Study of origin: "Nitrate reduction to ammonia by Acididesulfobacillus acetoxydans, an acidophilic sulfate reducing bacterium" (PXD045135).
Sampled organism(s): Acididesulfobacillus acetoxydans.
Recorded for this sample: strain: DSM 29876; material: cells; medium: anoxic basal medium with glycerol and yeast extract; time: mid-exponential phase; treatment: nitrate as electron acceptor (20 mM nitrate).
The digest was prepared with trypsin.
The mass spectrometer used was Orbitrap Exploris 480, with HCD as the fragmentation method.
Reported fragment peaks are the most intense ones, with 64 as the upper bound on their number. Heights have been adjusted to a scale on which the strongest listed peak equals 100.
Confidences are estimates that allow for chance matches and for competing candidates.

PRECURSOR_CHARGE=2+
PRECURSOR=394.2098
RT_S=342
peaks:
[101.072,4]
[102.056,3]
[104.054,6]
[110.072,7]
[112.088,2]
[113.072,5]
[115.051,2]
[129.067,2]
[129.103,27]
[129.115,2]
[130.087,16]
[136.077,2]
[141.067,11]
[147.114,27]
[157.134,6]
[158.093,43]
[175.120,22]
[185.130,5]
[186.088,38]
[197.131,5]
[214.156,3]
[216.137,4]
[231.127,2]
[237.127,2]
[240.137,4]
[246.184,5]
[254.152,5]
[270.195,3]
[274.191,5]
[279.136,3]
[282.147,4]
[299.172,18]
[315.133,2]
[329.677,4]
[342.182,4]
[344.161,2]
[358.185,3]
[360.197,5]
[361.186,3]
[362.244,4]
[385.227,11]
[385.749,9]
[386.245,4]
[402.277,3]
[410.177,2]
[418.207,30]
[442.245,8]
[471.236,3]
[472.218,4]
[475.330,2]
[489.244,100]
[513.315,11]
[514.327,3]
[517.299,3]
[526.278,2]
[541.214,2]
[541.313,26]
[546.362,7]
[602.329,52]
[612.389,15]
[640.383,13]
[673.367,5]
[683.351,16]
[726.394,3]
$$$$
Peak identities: {"175.12": "y_1 +R", "361.19": "y_3 +AD", "418.21": "y_4 +G", "489.24": "y_5 +A", "602.33": "y_6 +I", "673.37": "y_7 +A", "186.09": "b_2 +NA", "299.17": "b_3 +I", "344.16": "y_3-NH3", "471.24": "y_5-H2O", "472.22": "y_5-NH3", "282.15": "b_3-NH3", "158.09": "a_2", "101.07": "internal AG-CO", "129.07": "internal AG", "157.13": "internal AI-CO", "185.13": "internal AI", "315.13": "internal AGAD", "112.09": "immonium R-NH3", "129.12": "immonium R"}
Match: NAIAGADR [99%]
Monoisotopic mass: 786.3984 Da
From protein: Septum site-determining protein MinD (DEACI_0055, A0A8S0VVG4)
Protein positions: 130-137
Precursor neutral mass: 786.405 Da